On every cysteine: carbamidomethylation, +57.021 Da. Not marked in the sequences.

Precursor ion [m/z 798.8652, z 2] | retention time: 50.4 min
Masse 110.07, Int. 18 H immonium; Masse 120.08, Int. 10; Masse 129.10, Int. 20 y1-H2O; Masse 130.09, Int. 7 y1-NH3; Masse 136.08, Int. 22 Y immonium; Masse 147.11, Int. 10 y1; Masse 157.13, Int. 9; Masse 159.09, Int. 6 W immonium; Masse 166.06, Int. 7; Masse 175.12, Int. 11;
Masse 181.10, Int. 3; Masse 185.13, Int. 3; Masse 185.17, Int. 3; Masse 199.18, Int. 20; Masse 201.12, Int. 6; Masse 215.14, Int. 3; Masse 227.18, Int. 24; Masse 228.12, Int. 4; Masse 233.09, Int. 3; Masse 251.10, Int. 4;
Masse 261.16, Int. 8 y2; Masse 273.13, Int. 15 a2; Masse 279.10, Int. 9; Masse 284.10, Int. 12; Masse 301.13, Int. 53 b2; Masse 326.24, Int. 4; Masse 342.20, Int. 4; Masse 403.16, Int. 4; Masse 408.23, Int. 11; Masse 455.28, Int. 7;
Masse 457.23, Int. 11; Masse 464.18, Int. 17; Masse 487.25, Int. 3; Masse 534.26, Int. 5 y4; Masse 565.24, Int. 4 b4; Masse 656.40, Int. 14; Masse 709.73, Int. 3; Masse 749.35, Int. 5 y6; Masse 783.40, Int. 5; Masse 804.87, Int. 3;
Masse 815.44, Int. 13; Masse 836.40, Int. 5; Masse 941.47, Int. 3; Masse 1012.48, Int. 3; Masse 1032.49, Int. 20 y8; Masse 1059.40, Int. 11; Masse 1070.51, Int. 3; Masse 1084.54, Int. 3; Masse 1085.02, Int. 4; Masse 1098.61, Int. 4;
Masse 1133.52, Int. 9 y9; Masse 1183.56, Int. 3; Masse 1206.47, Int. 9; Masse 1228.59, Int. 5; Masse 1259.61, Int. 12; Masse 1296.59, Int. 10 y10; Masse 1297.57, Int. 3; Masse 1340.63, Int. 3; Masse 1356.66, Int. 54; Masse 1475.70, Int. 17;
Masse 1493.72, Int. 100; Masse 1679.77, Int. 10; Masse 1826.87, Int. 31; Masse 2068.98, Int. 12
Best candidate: YHYTPWSQSWNK
Confidence: very strong, 99%
Elemental formula: C76H97N19O20
Theoretical neutral mass: 1595.7157 Da
Precursor mass error: +0.1 ppm
Share of listed intensity explained: 29%
Taxon: Apis mellifera

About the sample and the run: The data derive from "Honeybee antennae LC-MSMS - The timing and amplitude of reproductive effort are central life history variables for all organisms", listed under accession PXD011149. The biological source of the sample is Apis mellifera. Peptides were produced with trypsin as the protease. Spectra were acquired on Q Exactive.